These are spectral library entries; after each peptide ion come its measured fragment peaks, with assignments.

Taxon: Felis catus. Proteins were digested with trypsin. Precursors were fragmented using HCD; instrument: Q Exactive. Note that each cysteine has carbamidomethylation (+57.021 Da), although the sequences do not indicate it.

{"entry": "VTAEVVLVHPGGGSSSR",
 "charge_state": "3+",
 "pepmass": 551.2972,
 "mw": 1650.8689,
 "mz": [102.055, 110.072, 128.107, 129.103, 136.076, 138.092, 143.118, 145.097, 147.113, 155.082, 155.118, 159.091, 171.113, 173.092, 173.128, 175.119, 183.077, 183.113, 199.144, 201.087, 201.123, 213.160, 217.082, 226.119, 229.119, 235.118, 237.135, 250.118, 254.150, 297.120, 300.156, 302.135, 312.227, 328.187, 350.218, 352.670, 373.207, 383.210, 399.225, 401.203, 412.192, 413.239, 421.198, 441.270, 445.252, 470.732, 500.270, 512.309, 527.276, 530.283, 532.768, 540.765, 574.292, 576.810, 607.276, 626.346, 690.865, 704.332, 726.384, 776.906, 841.389, 940.457, 1053.543, 1152.603],
 "int": [65, 326, 287, 154, 202, 59, 232, 137, 51, 90, 50, 139, 54, 224, 435, 97, 45, 321, 51, 187, 330, 64, 58, 47, 51, 55, 74, 48, 191, 139, 187, 111, 85, 50, 62, 133, 48, 55, 105, 125, 92, 44, 179, 59, 64, 50, 48, 87, 160, 50, 66, 54, 61, 188, 83, 93, 89, 1000, 206, 57, 444, 176, 107, 51],
 "assignment": ["E immonium", "H immonium", "", "", "", "", "", "internal TA-28", "", "internal PG", "", "", "", "internal TA", "a2", "y1", "internal AE-18", "b2-18", "internal VV", "internal AE", "b2", "internal VL", "", "", "internal EV", "internal HP", "internal VH", "", "b3-18", "", "internal AEV", "internal TAE", "internal VVL", "internal EVV", "internal LVH", "y8(2+)", "a4", "", "internal AEVV", "b4", "y9-18(2+)", "", "y9(2+)", "internal EVVL", "", "y10(2+)", "b5", "", "y11(2+)", "", "", "", "", "y12(2+)", "y7", "y13(2+)", "y14(2+)", "y8", "y15(2+)", "y16(2+)", "y9", "y10", "y11", "y12"]}
Assignment confidence: very high

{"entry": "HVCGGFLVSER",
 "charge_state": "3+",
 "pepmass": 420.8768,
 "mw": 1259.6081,
 "mz": [110.071, 115.087, 116.071, 120.081, 129.102, 136.076, 147.113, 149.023, 155.081, 158.092, 159.091, 164.118, 171.076, 175.119, 178.053, 183.076, 185.129, 185.165, 189.087, 209.140, 210.026, 213.160, 217.082, 226.118, 227.596, 233.165, 235.119, 237.135, 246.157, 265.158, 283.145, 287.135, 288.146, 304.160, 339.181, 356.156, 373.182, 374.165, 379.154, 383.215, 391.193, 393.202, 397.165, 454.186, 472.253, 473.234, 474.754, 483.213, 490.190, 490.262, 511.207, 529.311, 531.288, 557.306, 559.208, 603.346, 630.280, 640.268, 656.377, 658.275, 672.290, 693.344, 743.362, 771.359],
 "int": [209, 22, 21, 944, 204, 172, 24, 219, 46, 67, 23, 22, 19, 476, 74, 19, 63, 99, 67, 170, 27, 22, 61, 22, 24, 48, 21, 228, 53, 23, 21, 22, 43, 91, 26, 21, 18, 83, 25, 51, 1000, 20, 18, 25, 30, 25, 27, 53, 25, 992, 354, 67, 18, 76, 82, 284, 270, 27, 68, 569, 44, 20, 86, 124],
 "assignment": ["H immonium", "", "", "F immonium", "", "", "", "", "", "y1-17", "", "", "", "y1", "", "", "", "internal LV-28", "internal SE-28", "a2", "", "internal LV", "internal SE", "", "b4(2+)", "", "", "b2", "", "", "", "y2-17", "", "y2", "", "", "y3-18", "y3-17", "b3-18", "", "y3", "", "b3", "b4", "y4-18", "y4-17", "", "a5", "", "y4", "b5", "", "", "", "", "y5", "a6", "b6-18", "", "b6", "", "", "a7", "b7"]}
Assignment confidence: very high

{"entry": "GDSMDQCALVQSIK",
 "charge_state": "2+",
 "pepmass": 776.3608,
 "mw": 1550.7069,
 "mz": [101.071, 104.053, 105.066, 110.072, 120.081, 129.066, 129.102, 130.065, 130.087, 136.075, 147.113, 155.081, 158.092, 159.091, 173.128, 175.119, 178.054, 185.056, 186.039, 191.084, 199.180, 200.139, 201.124, 202.054, 210.024, 219.079, 227.176, 240.134, 242.077, 244.091, 260.088, 260.197, 278.113, 297.119, 315.130, 347.229, 358.174, 373.117, 419.236, 420.183, 457.278, 458.264, 475.286, 488.142, 494.734, 555.258, 574.354, 603.988, 605.201, 612.295, 646.302, 673.364, 687.433, 758.480, 805.326, 918.510, 946.457, 1026.548, 1029.534, 1046.568, 1161.588, 1162.605, 1293.610, 1325.581],
 "int": [154, 183, 145, 135, 380, 115, 858, 339, 295, 705, 495, 143, 101, 106, 94, 414, 136, 127, 164, 138, 562, 109, 128, 89, 128, 155, 192, 97, 170, 91, 442, 160, 137, 496, 640, 574, 353, 184, 298, 101, 100, 143, 664, 92, 94, 112, 688, 89, 90, 160, 109, 96, 327, 539, 107, 1000, 146, 109, 295, 331, 747, 333, 146, 174],
 "assignment": ["Q immonium", "M immonium", "", "", "", "", "y1-18", "", "y1-17", "", "y1", "", "", "", "internal SI-28", "", "", "", "", "internal SM-28", "", "", "internal SI", "", "", "internal SM", "", "", "b3-18", "internal DQ", "b3", "y2", "", "", "", "y3", "", "b4-18", "", "", "y4-18", "y4-17", "y4", "b5-18", "", "", "y5", "", "", "", "", "", "y6", "y7", "", "y8", "", "", "y9-17", "y9", "y10", "", "", ""]}
Assignment confidence: very high

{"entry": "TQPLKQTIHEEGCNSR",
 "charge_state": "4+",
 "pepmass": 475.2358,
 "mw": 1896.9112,
 "mz": [101.071, 102.055, 110.072, 119.082, 129.102, 130.087, 147.113, 158.108, 178.050, 183.149, 185.091, 195.077, 200.140, 202.119, 211.144, 212.103, 218.150, 223.065, 230.113, 258.124, 262.150, 289.187, 329.161, 376.192, 409.748, 447.235, 451.860, 458.237, 469.874, 494.701, 494.765, 551.606, 556.942, 593.246, 593.956, 601.762, 608.353, 624.297, 656.786, 657.285, 665.795, 666.293, 693.582, 719.014, 720.834, 722.289, 729.842, 730.836, 786.381, 787.394, 851.329, 988.384, 1202.518, 1509.069],
 "int": [67, 37, 153, 1000, 420, 56, 71, 35, 51, 646, 39, 287, 55, 41, 130, 70, 623, 40, 367, 205, 135, 160, 212, 72, 59, 44, 209, 65, 55, 301, 42, 116, 574, 212, 80, 75, 48, 41, 135, 175, 64, 76, 39, 36, 51, 221, 416, 63, 152, 37, 227, 208, 52, 47],
 "assignment": ["Q immonium", "E immonium", "H immonium", "", "", "", "", "", "", "internal PL-28", "", "", "", "a2", "internal PL", "b2-18", "", "", "b2", "", "y2", "", "", "y3", "", "", "", "", "", "y8(2+)", "", "", "y14(3+)", "y5", "", "y10(2+)", "", "", "y11-18(2+)", "y11-17(2+)", "y11(2+)", "y11(2+) 13C", "", "", "y12-18(2+)", "y6", "y12(2+)", "", "y13(2+)", "", "y7", "y8", "y10", ""]}
Assignment confidence: very high